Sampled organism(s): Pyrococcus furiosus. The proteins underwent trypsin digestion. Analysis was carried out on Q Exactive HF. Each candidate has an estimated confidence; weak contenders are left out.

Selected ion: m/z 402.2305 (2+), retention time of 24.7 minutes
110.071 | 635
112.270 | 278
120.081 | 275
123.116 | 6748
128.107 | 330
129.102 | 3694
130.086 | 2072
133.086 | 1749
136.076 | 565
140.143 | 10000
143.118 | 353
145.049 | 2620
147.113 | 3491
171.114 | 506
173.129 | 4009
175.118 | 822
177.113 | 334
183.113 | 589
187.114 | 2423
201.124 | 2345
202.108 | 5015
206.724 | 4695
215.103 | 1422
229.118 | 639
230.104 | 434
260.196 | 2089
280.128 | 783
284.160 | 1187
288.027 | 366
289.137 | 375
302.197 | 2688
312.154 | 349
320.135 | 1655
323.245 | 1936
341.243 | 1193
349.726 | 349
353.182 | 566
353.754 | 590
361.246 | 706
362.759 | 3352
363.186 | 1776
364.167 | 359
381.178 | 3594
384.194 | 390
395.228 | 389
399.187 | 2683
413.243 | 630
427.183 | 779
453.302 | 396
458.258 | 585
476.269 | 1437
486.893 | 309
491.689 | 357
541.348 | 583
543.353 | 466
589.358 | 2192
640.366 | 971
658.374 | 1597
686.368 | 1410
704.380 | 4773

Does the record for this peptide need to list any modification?
No, none.

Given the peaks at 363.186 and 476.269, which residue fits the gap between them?
That is a gap of 113.083, so it matches leucine or isoleucine (L/I) (residue mass 113.084).

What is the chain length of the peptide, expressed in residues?
Peptide length = 7 residues.

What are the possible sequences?
  VDLLSEK - confident

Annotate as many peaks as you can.
y1-H2O	129.102
y1-NH3	130.086
y1	147.113
b2	215.103
y3	363.186
y4-H2O	458.258
y4	476.269
y5	589.358
y6-H2O	686.368
y6	704.380

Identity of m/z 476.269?
The peak at m/z 476.269 is y4: the last 4 residues (LSEK), charge 1+.